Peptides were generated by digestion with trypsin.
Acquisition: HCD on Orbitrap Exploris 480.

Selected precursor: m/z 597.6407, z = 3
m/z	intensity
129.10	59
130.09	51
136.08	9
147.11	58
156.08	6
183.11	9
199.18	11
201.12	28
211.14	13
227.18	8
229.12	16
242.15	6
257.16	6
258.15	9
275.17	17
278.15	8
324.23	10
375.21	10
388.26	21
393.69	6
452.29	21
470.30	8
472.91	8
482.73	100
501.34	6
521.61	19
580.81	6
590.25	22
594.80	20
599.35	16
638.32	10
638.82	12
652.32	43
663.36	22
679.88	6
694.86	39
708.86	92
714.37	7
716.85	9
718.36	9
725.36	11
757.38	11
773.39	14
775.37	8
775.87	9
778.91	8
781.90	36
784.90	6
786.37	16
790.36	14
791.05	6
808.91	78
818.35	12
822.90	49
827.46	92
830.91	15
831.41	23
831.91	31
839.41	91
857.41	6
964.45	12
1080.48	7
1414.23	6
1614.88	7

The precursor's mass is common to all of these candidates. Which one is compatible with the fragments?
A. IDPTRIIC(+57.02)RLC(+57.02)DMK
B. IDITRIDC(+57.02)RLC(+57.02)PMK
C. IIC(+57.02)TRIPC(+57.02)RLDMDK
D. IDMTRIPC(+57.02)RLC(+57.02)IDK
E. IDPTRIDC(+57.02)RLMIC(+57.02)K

Option: B; peptide: IDITRIDC(+57.02)RLC(+57.02)PMK.

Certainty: confident
Interpreted peaks:
y1 147.11
y2 278.15
y3 375.21
y7 964.45
y7²⁺ 482.73
y11²⁺ 725.36
y12²⁺ 781.90
y12³⁺ 521.61
y13²⁺ 839.41
b2 229.12
b5 599.35
b7 827.46
b11²⁺ 708.86
b12²⁺ 757.38
b13²⁺ 822.90
y1-H2O 129.10
y1-NH3 130.09
y11-NH3²⁺ 716.85
y12-NH3²⁺ 773.39
y13-NH3²⁺ 830.91
a2 201.12
int. C(+57.02)RLC(+57.02) 590.25
y13-NH3²⁺ 13C 831.41
y13-NH3²⁺ 13C2 831.91